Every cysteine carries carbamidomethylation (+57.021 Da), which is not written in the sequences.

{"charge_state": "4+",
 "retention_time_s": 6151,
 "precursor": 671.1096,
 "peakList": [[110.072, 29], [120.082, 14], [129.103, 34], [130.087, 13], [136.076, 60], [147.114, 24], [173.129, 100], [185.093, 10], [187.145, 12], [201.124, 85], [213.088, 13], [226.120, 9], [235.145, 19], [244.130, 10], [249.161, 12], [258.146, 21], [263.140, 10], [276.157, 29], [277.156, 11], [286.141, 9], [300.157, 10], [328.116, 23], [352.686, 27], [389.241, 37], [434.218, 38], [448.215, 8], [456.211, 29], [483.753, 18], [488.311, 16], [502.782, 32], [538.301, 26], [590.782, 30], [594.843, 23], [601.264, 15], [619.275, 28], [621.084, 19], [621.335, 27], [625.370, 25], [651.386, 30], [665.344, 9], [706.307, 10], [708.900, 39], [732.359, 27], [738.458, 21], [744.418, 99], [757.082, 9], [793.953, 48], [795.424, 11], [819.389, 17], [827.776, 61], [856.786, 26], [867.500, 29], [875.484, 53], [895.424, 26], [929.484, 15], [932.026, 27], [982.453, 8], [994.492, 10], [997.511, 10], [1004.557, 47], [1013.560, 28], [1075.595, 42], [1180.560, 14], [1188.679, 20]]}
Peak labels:
y1 +K: 147.114
y2 +E: 276.157
y3 +L: 389.241
y4 +V: 488.311
y5 +H: 625.370
y6 +I: 738.458
y7 +E: 867.500
y8 +H: 1004.557
y8++: 502.782
y9 +A: 1075.595
y9++: 538.301
y10 +L: 1188.679
y10++: 594.843
y11++ +I: 651.386
y12++ +D: 708.900
y13++ +A: 744.418
y14++ +V: 793.953
y15++ +Y: 875.484
y16++ +I: 932.026
y17++ +Y: 1013.560
y19+++ +DK: 757.082
y20+++ +D: 795.424
y21+++ +P: 827.776
y21++++: 621.084
y22+++ +S: 856.786
b2 +IS: 201.124
b7: 819.389
y1-H2O: 129.103
y1-NH3: 130.087
y2-H2O: 258.146
a2: 173.129
int. SP: 185.093
int. PD: 213.088
int. YV-CO: 235.145
int. DK: 244.130
int. YI-CO: 249.161
int. YV: 263.140
int. YI: 277.156
int. VAD: 286.141
int. ADI: 300.157
int. PDD: 328.116
int. PDDK: 456.211
int. PDDKY: 619.275
int. PDDKYI: 732.359
imm(H): 110.072
imm(Y): 136.076
y21++++ isotope: 621.335
Match: ISPDDKYIYVADILAHEIHVLEK
Est. probability: 99%
PTMs: none
Share of listed intensity explained: 84%
Protein match: Serum paraoxonase/arylesterase 2 (PON2, Q15165)
Organism: Homo sapiens
Precursor neutral mass: 2680.409 Da

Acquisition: The sample was taken from Homo sapiens. Sample conditions: material: bladder tissue; method: LC-MS/MS, Q Exactive HF. For these spectra the fragmentation method was HCD.